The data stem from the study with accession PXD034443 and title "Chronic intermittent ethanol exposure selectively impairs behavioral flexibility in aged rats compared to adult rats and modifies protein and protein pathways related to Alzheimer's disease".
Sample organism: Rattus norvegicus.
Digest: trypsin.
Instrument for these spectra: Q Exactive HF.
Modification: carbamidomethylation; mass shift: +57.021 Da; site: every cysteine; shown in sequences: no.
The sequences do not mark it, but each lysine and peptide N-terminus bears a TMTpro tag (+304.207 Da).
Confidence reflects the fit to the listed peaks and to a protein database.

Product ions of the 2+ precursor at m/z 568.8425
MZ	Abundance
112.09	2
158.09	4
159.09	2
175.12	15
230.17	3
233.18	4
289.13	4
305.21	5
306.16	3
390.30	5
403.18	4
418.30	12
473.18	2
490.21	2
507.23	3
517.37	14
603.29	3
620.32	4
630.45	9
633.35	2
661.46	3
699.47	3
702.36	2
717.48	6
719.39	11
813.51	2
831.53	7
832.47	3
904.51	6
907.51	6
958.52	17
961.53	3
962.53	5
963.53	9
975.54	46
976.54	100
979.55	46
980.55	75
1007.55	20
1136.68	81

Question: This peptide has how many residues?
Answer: It contains 7 residues.

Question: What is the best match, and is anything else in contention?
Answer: IVLSNMR (prob. 99%)

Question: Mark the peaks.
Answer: imm. R-NH3 at 112.09, y1-NH3 at 158.09, y1 at 175.12, y2-NH3 at 289.13, cleaved tag at 305.21, y2 at 306.16, a1 at 390.30, y3-NH3 at 403.18, b1 at 418.30, y4-NH3 at 490.21, y4 at 507.23, b2 at 517.37, y5-NH3 at 603.29, y5 at 620.32, b3 at 630.45, b4-H2O at 699.47, y6-NH3 at 702.36, b4 at 717.48, y6 at 719.39, b5-H2O at 813.51, b5 at 831.53, parent at 1136.68

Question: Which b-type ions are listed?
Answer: b1, b2, b3, b4 and b5.

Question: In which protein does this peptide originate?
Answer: IQ motif and SEC7 domain-containing protein 1 (Iqsec1, A0A0G2JUG7), residues 170 to 176.